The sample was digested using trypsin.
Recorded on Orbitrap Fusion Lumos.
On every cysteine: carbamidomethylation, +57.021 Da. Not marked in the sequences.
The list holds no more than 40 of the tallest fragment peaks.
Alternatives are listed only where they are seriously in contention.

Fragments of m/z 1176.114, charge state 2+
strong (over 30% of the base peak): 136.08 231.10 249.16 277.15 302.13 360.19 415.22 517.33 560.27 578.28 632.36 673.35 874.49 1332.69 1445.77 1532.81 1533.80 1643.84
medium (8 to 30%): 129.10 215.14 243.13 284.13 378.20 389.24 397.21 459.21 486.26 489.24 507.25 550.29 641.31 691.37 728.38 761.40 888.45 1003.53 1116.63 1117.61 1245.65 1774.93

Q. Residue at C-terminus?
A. Lysine, K.

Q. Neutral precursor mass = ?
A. 2350.213 Da, found by subtracting 1.00728 from the m/z and multiplying the difference by 2.

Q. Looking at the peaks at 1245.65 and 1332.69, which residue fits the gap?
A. The two peaks differ by 87.04; this matches serine (S), residue mass 87.03.

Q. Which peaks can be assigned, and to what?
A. y(1)-H2O at 129.10; imm. Y at 136.08; internal-LT at 215.14; internal-TE at 231.10; internal-EL at 243.13; a(2) at 249.16; b(2) at 277.15; internal-TEA-H2O at 284.13; internal-TEA at 302.13; b(3)-H2O at 360.19; b(3) at 378.20; y(3) at 389.24; internal-LTEA at 415.22; internal-LEDK at 486.26; b(4)-H2O at 489.24; b(4) at 507.25; y(4) at 517.33; a(5) at 550.29; b(5)-H2O at 560.27; b(5) at 578.28; y(5) at 632.36; b(6)-H2O at 673.35; b(6) at 691.37; y(6) at 761.40; y(7) at 874.49; b(8)-H2O at 888.45; y(8) at 1003.53; y(10) at 1245.65; y(11) at 1332.69; y(12) at 1445.77; y(13) at 1532.81; y(14)-NH3 at 1643.84

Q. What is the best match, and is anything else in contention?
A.
#1 YLTEALQSISELELEDKLEK (very strong)

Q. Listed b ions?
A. b2, b3, b4, b5 and b6.